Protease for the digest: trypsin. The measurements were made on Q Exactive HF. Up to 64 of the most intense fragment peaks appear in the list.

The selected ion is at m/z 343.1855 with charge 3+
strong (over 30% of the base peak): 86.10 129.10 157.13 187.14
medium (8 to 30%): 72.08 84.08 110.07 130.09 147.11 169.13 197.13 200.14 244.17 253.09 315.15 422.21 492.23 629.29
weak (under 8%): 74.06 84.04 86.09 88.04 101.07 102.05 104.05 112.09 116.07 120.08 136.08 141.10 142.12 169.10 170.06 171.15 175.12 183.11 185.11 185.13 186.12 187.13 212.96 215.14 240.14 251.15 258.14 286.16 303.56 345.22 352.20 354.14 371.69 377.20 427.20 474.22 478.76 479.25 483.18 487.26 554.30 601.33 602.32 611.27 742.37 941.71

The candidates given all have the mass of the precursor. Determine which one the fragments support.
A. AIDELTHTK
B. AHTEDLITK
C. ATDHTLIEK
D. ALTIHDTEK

Candidate D: ALTIHDTEK.

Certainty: near certain
Annotation:
| m/z | ion |
|---|---|
| 74.06 | y1^2 |
| 84.04 | Imm-E-H2O |
| 84.08 | Imm-K-NH3 |
| 86.10 | Imm-L/I |
| 88.04 | Imm-D |
| 102.05 | Imm-E |
| 110.07 | Imm-H |
| 129.10 | y1-H2O |
| 130.09 | y1-NH3 |
| 147.11 | y1 |
| 157.13 | a2 |
| 185.13 | b2 |
| 187.14 | internal LT-CO |
| 197.13 | internal LT-H2O |
| 215.14 | internal LT |
| 251.15 | internal IH |
| 253.09 | internal HD |
| 258.14 | y2-H2O |
| 315.15 | y5^2 |
| 352.20 | internal TIH |
| 371.69 | y6^2 |
| 377.20 | y3 |
| 422.21 | y7^2 |
| 474.22 | y4-H2O |
| 478.76 | y8^2 |
| 479.25 | y8^2+i |
| 483.18 | internal HDTE |
| 492.23 | y4 |
| 611.27 | y5-H2O |
| 629.29 | y5 |
| 742.37 | y6 |